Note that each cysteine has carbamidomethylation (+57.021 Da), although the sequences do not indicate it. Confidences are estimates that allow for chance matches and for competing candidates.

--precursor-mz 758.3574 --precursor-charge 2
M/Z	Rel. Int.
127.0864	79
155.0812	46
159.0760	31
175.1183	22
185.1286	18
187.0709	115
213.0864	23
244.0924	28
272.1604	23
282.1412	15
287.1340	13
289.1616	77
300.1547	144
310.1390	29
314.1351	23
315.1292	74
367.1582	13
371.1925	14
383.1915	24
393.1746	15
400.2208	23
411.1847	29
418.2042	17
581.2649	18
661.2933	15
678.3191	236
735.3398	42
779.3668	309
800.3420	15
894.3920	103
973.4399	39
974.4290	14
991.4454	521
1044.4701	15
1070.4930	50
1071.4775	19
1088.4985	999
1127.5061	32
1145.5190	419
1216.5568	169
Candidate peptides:
1) GEIAGPPDTPYEGGR - 99%
Formula: C65H98N18O24 | Calculated mass: 1514.7001 Da | Precursor mass error: +0.1 ppm | Share of listed intensity explained: 94% | Backbone bonds with an ion: 12 of 14 | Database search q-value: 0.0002 | Neutral mass: 1514.700 Da | Order not shown by the fragments: G1-E2
Fragment matches: 175.1183: y1, 289.1616: y3, 418.2042: y4, 581.2649: y5, 678.3191: y6, 779.3668: y7, 894.3920: y8, 991.4454: y9, 1088.4985: y10, 1145.5190: y11, 1216.5568: y12, 187.0709: b2, 300.1547: b3, 371.1925: b4, 661.2933: y6-NH3, 973.4399: y9-H2O, 1070.4930: y10-H2O, 1071.4775: y10-NH3, 1127.5061: y11-H2O, 282.1412: b3-H2O, 159.0760: a2, 272.1604: a3, 127.0864: internal GP-CO, 155.0812: internal GP, 185.1286: internal IA, 213.0864: internal PD, 244.0924: internal EGG, 310.1390: internal PPD, 314.1351: internal PDT, 367.1582: internal GPPD, 411.1847: internal PPDT

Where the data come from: Protease: trypsin. The spectra were recorded on Orbitrap Fusion Lumos.